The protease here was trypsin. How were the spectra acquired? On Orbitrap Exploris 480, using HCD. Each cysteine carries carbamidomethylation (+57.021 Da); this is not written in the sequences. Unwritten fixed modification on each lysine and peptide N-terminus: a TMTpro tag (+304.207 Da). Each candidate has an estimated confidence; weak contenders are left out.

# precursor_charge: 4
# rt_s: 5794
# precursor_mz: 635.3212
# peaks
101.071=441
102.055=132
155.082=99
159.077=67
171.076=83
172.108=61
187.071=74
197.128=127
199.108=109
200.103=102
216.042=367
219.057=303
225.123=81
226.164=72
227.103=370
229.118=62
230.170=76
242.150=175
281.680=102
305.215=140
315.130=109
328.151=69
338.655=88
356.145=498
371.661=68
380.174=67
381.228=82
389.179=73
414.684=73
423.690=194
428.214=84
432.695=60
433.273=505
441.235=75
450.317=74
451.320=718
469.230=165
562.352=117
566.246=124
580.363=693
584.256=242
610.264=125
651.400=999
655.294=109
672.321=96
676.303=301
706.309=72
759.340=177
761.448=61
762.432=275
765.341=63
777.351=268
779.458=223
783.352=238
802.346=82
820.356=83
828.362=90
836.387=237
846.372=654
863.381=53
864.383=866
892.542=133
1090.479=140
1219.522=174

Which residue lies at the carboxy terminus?
The residue is lysine (K).

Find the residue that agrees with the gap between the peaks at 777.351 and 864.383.
gap=87.032; residue=serine (S); residue mass=87.032

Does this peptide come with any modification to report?
The answer is yes: phosphorylation on Y2.

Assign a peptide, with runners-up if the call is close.
* QY(+79.97)TSPEEIDAQLQAEK	0.99

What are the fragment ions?
y1 = 451.320 | y1^2+ = 226.164 | y2 = 580.363 | y3 = 651.400 | y4 = 779.458 | y5 = 892.542 | y13^4+ = 441.235 | b1 = 433.273 | b2 = 676.303 | b3 = 777.351 | b4 = 864.383 | b6 = 1090.479 | b7 = 1219.522 | y2-18 = 562.352 | y2-18^2+ = 281.680 | y4-18 = 761.448 | y4-17 = 762.432 | y4-18^2+ = 381.228 | b3-18 = 759.340 | b4-18 = 846.372 | a4 = 836.387 | internal DA-28 = 159.077 | internal AQ-28 = 172.108 | internal DA = 187.071 | internal PE-28 = 199.108 | internal AQ = 200.103 | internal PE = 227.103 | internal ID = 229.118 | internal QL = 242.150 | internal DAQ = 315.130 | internal PEE = 356.145 | internal IDAQ = 428.214 | internal PEEI = 469.230 | internal PEEID = 584.256 | internal PEEIDA = 655.294 | imm. Q = 101.071 | imm. E = 102.055 | imm. Y(ph) = 216.042 | cleaved tag = 305.215